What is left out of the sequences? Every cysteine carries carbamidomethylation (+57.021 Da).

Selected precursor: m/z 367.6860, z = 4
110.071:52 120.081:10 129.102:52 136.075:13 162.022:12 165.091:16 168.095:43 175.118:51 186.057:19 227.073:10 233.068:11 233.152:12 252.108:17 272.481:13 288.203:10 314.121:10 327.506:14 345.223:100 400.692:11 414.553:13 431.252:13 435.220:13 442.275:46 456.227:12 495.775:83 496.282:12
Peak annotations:
| m/z | ion |
|---|---|
| 175.118 | y1 |
| 288.203 | y2 |
| 345.223 | y3 |
| 442.275 | y4 |
| 431.252 | y8-H3PO4^2 |
| 495.775 | y9-H3PO4^2 |
| 252.108 | internal-GGH |
| 110.071 | imm. H |
Best hit: KGGHERPPS[+79.9663]PGLR (0.98)
PTMs: phosphorylation on S9
Error: +0.4 ppm
Matched intensity: 56%
Residues whose order the peaks leave open: K1-S9

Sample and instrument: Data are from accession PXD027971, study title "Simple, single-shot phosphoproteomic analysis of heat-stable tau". Species listed for the study: Macaca mulatta and Rattus norvegicus. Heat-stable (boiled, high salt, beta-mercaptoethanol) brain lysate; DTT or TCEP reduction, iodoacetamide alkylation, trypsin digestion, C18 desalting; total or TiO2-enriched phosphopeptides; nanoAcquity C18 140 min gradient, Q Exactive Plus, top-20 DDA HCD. Peptides were generated by digestion with trypsin.